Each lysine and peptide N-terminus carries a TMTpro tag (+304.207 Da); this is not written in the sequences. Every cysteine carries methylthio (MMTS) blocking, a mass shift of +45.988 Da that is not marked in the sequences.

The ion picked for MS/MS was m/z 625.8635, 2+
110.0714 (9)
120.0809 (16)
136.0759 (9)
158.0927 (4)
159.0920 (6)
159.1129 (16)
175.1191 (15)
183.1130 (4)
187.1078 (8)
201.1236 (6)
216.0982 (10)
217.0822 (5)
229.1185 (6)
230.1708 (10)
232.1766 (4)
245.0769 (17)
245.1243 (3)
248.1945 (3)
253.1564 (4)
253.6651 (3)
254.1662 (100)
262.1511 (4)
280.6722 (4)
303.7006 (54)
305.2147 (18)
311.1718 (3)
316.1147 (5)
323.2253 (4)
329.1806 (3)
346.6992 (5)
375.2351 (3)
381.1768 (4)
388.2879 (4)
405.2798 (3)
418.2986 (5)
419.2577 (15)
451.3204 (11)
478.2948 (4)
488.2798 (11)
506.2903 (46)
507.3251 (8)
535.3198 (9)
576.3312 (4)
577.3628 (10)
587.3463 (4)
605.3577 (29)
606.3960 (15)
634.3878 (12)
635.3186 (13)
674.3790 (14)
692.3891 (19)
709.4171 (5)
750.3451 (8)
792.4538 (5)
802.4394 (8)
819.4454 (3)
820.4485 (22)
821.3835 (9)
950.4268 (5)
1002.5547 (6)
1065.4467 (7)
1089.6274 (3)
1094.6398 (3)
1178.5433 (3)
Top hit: NSVSQISVL (98%)
Elemental formula: C48[13C]7H96N12[15N]2O18
Precursor mass error: -6.2 ppm
Intensity explained: 32%
Bonds covered: 5 of 8
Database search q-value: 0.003
From protein: Actin-related protein 2/3 complex subunit 1B (ARPC1B, O15143)
Taxon: Homo sapiens
Observed mass: 1249.712 Da
Stretches of unproven order: I6-L9
Labelled peaks:
tag ion	305.2147
int SQI-H2O	311.1718
int SQI	329.1806
b1	419.2577
a2	478.2948
b2-H2O	488.2798
b2	506.2903
a3	577.3628
b3-H2O	587.3463
b3	605.3577
b4-H2O	674.3790
b4	692.3891
a5	792.4538
b5-H2O	802.4394
b5	820.4485
b7-H2O	1002.5547

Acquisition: The sample comes from Homo sapiens. The sample: strain: LNCaP; material: nuclear lysate. Enzyme used for proteolysis: trypsin. Setup: Orbitrap Exploris 480, HCD.